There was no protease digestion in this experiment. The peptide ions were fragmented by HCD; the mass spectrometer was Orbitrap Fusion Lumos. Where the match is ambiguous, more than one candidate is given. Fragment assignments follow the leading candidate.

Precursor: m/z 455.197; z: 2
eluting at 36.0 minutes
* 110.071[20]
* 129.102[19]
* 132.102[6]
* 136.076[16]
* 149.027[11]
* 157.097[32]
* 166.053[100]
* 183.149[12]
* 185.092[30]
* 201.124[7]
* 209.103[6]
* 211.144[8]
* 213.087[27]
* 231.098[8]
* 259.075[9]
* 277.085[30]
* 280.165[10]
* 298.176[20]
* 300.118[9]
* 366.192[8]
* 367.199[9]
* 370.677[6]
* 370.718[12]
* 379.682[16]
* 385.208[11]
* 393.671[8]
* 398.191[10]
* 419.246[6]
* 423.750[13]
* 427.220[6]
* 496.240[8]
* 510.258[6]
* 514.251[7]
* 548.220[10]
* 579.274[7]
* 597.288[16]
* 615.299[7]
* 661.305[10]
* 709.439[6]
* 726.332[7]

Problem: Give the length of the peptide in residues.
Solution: 8 residues.

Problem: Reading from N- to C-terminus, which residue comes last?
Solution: Methionine, symbol M.

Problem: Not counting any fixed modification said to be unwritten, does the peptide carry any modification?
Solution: Yes, this peptide carries oxidation on M8.

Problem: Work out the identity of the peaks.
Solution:
y1	166.053
a2	157.097
y2-H2O	277.085
b2	185.092
b3	298.176
b6-H2O	597.288
internal PL-CO	183.149
b4	385.208
y6-CH4SO	661.305
y5-CH4SO	548.220
b3-H2O	280.165
b4-H2O	367.199
b5-H2O	496.240
y2-CH4SO	231.098
internal PL	211.144
internal LS	201.124
b6	615.299
b5	514.251
b7-H2O	726.332
internal PLSE	427.220

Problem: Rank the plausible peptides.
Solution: SPLSETEM(ox)
Confidence: very high, 99%

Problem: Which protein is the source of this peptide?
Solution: Microtubule-associated protein 4 (MAP4, P27816), residues 507 to 514.

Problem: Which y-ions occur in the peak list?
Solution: y1.

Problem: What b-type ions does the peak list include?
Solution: b2, b3, b4, b5 and b6.